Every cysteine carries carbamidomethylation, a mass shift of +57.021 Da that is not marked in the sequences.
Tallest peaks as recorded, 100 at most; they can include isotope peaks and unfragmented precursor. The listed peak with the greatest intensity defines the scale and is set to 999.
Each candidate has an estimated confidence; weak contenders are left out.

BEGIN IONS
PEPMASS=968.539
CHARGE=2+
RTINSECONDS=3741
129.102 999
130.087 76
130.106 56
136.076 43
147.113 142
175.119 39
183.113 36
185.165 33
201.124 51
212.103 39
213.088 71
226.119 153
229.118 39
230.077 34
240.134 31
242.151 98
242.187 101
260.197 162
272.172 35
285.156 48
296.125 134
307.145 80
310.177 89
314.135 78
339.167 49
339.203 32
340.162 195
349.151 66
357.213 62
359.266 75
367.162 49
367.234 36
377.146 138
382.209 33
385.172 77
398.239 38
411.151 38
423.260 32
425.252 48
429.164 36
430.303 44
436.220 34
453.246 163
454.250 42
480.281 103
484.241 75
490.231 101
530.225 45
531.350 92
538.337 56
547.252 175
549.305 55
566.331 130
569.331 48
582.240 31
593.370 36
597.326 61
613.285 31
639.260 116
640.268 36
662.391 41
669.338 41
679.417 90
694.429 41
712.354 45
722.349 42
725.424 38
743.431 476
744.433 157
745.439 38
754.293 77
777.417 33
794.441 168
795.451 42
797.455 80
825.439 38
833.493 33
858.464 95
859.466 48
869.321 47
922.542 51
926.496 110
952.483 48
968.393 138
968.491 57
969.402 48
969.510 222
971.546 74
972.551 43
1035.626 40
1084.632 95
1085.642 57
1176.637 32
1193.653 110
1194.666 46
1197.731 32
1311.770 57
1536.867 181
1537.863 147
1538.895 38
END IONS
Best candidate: (+43.01)-DIKPQNLLLDPDTAVLK, probability 0.99
Monoisotopic mass: 1935.0677 Da | Protein match: Glycogen synthase kinase-3 beta (GSK3B, P49841) | Taxon: Homo sapiens | Precursor neutral mass: 1935.063 Da | Residues the ladder does not order: D1-K3, P4-Q5, P11-D12
Peak identities: 129.102 = y1-H2O | 130.087 = y1-NH3 | 130.106 = y1-H2O M+1 | 147.113 = y1 | 242.187 = y2-H2O | 260.197 = y2 | 296.125 = internal-PDT-H2O | 314.135 = internal-PDT | 340.162 = internal-PQN | 359.266 = y3 | 382.209 = b3-H2O | 385.172 = internal-PDTA | 429.164 = internal-DPDT | 430.303 = y4 | 453.246 = internal-PQNL | 454.250 = internal-PQNL M+1 | 484.241 = internal-PDTAV | 531.350 = y5 | 566.331 = internal-PQNLL | 597.326 = b10(2+) | 679.417 = internal-PQNLLL | 722.349 = b6-NH3 | 725.424 = y7-H2O | 743.431 = y7 | 744.433 = y7 M+1 | 745.439 = y7 M+2 | 858.464 = y8 | 859.466 = y8 M+1 | 971.546 = y9 | 972.551 = y9 M+1 | 1084.632 = y10 | 1085.642 = y10 M+1 | 1176.637 = b10-NH3 | 1193.653 = b10 | 1194.666 = b10 M+1 | 1197.731 = y11 | 1311.770 = y12 | 1536.867 = y14 | 1537.863 = y14 M+1

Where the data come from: Organism(s): Homo sapiens. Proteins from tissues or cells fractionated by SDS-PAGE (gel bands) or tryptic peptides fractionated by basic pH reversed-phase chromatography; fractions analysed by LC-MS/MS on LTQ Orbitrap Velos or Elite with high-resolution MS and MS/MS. Experimental condition: clinical group: histologically normal; time: adult; material: monocytes; extract: basic reversed-phase peptide fractionation; method: basic reversed-phase fractionation, LTQ Orbitrap Elite; fraction: 24. Protein digestion was performed with trypsin. The method of fragmentation was HCD.